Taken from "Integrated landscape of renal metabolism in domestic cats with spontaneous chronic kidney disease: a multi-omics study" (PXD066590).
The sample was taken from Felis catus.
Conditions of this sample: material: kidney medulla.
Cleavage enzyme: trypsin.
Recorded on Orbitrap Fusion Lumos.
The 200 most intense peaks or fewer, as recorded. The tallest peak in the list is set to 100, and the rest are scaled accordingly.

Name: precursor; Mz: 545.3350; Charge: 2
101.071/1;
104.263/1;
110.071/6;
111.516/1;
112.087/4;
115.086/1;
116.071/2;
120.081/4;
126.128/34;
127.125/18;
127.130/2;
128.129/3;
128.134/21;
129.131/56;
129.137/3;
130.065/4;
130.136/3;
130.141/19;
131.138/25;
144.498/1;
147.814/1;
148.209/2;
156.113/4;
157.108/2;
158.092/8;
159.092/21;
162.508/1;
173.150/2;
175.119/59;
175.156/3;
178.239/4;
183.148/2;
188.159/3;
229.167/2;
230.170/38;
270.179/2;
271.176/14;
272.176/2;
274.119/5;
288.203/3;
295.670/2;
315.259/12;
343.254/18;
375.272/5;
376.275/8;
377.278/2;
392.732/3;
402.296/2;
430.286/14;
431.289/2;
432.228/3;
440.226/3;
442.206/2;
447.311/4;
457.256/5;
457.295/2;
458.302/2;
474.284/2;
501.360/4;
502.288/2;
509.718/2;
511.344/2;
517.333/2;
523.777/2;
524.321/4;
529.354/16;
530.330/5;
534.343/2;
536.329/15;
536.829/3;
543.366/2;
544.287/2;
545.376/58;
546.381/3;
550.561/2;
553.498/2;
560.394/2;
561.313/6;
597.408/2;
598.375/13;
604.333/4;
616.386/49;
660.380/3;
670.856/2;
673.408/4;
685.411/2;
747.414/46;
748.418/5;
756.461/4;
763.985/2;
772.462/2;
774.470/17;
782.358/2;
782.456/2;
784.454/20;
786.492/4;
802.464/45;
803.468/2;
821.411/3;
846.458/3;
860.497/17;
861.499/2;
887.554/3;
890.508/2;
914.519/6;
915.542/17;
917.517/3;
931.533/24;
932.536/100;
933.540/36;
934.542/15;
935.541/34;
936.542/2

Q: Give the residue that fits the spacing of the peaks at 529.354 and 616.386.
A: The step is 87.032; serine (S) has residue mass 87.032 and matches it.

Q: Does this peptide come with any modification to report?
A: Yes, it is modified: a TMT 6/10/11-plex tag on the N-terminus.

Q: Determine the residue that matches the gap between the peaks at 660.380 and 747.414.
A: Gap of 87.034 observed, consistent with residue mass 87.032 for serine (S).

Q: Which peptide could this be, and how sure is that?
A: {"[+229.1629]-ISVSWLR": 0.99}

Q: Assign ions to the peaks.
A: 175.119 is y1, 129.131 is tag reporter, 616.386 is b4, 747.414 is y6, 802.464 is b5, 230.170 is tag ion, 126.128 is tag reporter, 131.138 is tag reporter, 159.092 is imm(W), 128.134 is tag reporter, 784.454 is b5-H2O, 130.141 is tag reporter, 127.125 is tag reporter, 343.254 is b1, 915.542 is b6, 774.470 is a5, 529.354 is b3, 536.329 is parent-H2O^2, 271.176 is y2-NH3, 430.286 is b2, 598.375 is b4-H2O, 315.259 is a1, 158.092 is y1-NH3, 561.313 is y4, 748.418 is y6+i, 274.119 is internal-SW, 457.256 is y3-NH3, 501.360 is a3, 112.087 is imm(R-NH3), 129.137 is tag reporter, 887.554 is a6, 536.829 is parent-H2O^2+i, 288.203 is y2, 130.136 is tag reporter, 128.129 is tag reporter, 660.380 is y5, 803.468 is b5+i, 127.130 is tag reporter, 511.344 is b3-H2O, 431.289 is b2+i, 474.284 is y3, 157.108 is y1-H2O

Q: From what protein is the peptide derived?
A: Ig-like domain-containing protein (A0ABI7Y275), residues 122 to 128.

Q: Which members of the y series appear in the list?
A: y1, y2, y3, y4, y5 and y6.

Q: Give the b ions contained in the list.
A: b1, b2, b3, b4, b5 and b6.

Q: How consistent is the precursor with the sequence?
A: The computed m/z is 545.3345; the error is therefore +0.9 ppm.